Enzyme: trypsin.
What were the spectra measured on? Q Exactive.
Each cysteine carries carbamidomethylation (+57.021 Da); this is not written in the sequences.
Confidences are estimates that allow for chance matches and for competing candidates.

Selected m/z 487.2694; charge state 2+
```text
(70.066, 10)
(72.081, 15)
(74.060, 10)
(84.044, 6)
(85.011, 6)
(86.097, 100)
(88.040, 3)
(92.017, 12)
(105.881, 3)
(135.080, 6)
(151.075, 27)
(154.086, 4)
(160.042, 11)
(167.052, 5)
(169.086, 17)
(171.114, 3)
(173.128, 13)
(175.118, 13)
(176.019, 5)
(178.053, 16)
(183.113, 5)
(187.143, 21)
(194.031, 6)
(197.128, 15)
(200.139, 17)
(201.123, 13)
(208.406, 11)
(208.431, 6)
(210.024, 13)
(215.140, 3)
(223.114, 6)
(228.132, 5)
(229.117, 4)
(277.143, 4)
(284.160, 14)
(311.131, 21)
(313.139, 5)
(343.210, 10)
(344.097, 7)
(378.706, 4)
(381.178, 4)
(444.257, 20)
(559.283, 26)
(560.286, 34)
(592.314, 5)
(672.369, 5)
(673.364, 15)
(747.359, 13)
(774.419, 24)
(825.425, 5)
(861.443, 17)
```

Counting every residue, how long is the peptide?
A total of 9 residues.

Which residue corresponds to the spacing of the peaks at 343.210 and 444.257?
Between the peaks lies a gap of 101.047, matching threonine (T), for which the residue mass is 101.048.

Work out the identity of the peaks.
{"175.12": "y1 +R", "343.21": "y3 +PA", "444.26": "y4 +T", "559.28": "y5 +D", "672.37": "y6 +L", "201.12": "b2 +LS", "183.11": "b2-H2O", "284.16": "b3-H2O", "173.13": "a2", "70.07": "immonium P", "74.06": "immonium T", "86.10": "immonium L/I", "88.04": "immonium D"}

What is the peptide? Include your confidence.
  LSTLDTPAR 99%

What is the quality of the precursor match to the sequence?
The calculated m/z comes out at 487.2693, for an error of +0.2 ppm.